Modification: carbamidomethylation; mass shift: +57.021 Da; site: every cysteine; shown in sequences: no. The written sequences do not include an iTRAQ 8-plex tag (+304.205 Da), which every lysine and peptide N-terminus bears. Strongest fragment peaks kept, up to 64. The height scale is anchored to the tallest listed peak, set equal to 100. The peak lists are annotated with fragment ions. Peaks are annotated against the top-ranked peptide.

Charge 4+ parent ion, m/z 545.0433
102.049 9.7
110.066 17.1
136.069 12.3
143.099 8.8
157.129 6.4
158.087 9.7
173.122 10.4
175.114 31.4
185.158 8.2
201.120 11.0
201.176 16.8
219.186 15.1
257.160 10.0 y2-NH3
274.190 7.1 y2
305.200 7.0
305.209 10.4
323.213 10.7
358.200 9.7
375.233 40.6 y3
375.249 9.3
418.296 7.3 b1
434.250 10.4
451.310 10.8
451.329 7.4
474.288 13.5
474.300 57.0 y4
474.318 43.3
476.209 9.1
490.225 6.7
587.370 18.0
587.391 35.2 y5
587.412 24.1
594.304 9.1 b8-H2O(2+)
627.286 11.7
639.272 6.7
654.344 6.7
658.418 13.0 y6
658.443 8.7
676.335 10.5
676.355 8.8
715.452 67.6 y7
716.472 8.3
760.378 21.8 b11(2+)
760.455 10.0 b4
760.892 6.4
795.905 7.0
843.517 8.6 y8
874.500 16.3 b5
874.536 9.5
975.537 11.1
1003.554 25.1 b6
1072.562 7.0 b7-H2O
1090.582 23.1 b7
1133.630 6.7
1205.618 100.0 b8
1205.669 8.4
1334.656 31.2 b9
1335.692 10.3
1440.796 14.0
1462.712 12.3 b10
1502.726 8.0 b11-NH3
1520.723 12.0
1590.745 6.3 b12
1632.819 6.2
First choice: LRGENESDEQGAIVTVR [very high]
Modifications: only the fixed ones
Molecular formula: C83[13C]7H153N28[15N]O33
Precursor mass error: +2.3 ppm
Share of listed intensity explained: 51%
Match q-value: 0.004
Measured neutral mass: 2176.144 Da
Peptide ends: one end was not made by the enzyme
Order not fixed by the main ion series: R2-E4, V16-R17

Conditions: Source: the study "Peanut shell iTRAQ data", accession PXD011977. Origin (species): Arachis hypogaea. The sample: run type: fraction series; material: shell; extract: high-pH reversed-phase peptide fraction; itraq channels: mixed treatment conditions. Proteolysis was carried out with trypsin. MS used: TripleTOF 5600.